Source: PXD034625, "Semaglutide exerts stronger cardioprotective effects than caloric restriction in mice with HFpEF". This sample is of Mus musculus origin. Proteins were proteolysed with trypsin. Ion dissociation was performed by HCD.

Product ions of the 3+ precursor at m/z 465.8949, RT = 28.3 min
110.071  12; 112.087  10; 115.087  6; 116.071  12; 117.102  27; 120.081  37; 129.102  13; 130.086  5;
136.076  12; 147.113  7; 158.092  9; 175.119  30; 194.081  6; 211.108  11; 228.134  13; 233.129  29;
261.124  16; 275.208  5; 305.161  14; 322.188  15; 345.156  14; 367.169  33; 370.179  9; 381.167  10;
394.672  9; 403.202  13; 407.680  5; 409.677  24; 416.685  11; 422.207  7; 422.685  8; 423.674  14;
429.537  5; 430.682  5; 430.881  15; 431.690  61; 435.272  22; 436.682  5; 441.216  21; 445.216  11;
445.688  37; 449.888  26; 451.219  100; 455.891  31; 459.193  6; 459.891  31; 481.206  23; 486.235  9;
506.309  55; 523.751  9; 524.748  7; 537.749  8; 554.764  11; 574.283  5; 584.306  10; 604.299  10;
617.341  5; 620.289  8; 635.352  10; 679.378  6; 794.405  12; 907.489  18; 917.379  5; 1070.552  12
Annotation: none made
Matches: unknown
Neutral mass: 1394.663 Da